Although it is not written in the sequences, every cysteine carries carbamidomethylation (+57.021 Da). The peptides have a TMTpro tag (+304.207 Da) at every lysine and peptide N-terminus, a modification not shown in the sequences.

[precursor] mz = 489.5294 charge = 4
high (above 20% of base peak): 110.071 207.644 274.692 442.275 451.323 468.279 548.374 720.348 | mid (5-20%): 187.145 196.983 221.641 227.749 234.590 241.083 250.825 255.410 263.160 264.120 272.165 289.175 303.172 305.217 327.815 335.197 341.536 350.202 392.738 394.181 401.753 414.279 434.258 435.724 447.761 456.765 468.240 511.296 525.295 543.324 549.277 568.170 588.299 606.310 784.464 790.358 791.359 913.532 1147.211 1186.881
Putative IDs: {"HTLQQHQETPK": 0.99}
Elemental formula: C73[13C]14H141N21[15N]4O25
Theoretical neutral mass: 1954.0882 Da
Error: +0.2 ppm
Backbone bonds with an ion: 7 of 10
From protein: FMR1-interacting protein NUFIP2 (NUFIP2, Q7Z417)
Location: 79-89
Taxon: Homo sapiens
Peak annotations: imm H (110.071); y2 (548.374); y1 (451.323); y2^2 (274.692); b1 (442.275); b1^2 (221.641); b2-18^2 (263.160); b2 (543.324); b4^2 (392.738); b5^2 (456.765); a1 (414.279); whole tag (305.217); b6^2 (525.295); b4 (784.464); b2^2 (272.165); b5-18^2 (447.761)

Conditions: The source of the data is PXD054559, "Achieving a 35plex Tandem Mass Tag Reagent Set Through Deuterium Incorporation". The analysed material came from Homo sapiens. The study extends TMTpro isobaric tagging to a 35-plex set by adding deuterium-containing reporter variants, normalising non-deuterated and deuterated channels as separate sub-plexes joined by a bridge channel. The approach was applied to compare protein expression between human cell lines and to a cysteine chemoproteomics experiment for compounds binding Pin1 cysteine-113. Conditions of this sample: material: cells. For digestion, trypsin was used. How were the ions fragmented? By HCD.